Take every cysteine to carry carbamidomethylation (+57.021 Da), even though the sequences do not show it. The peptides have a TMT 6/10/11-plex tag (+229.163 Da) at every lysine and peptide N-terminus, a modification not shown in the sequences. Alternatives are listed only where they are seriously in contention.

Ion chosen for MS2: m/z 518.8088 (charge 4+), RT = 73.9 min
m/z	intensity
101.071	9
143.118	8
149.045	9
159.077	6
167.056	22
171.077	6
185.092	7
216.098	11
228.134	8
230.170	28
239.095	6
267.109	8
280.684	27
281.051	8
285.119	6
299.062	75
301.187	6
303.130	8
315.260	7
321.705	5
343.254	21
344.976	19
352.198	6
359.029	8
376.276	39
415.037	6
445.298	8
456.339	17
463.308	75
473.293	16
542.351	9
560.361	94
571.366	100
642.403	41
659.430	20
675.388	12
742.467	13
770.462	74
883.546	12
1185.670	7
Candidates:
  LLDAQLSTGGIVDPSK (secure)
Elemental formula: C86[13C]8H160N20[15N]2O29; Monoisotopic mass: 2071.1931 Da; Explained intensity: 73%; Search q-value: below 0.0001; Order taken from the database: S7-G10, I11-V12
Matched peaks: y1 at 376.276 | y2 at 463.308 | y3 at 560.361 | y3++ at 280.684 | y4 at 675.388 | b1 at 343.254 | b2 at 456.339 | b3 at 571.366 | b4 at 642.403 | b5 at 770.462 | b6 at 883.546 | b10 at 1185.670 | y2-H2O at 445.298 | y3-H2O at 542.351 | a1 at 315.260 | a5 at 742.467 | internal-TG at 159.077 | internal-PS at 185.092 | internal-TGG at 216.098 | internal-GGI at 228.134 | internal-STGG at 303.130 | Imm-Q at 101.071 | whole tag at 230.170

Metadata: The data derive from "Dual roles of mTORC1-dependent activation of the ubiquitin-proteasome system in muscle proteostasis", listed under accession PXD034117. Taxonomy: Mus musculus. Conditions of this sample: material: skeletal muscle. Protein cleavage by trypsin. Mass spectrometer: Q Exactive HF.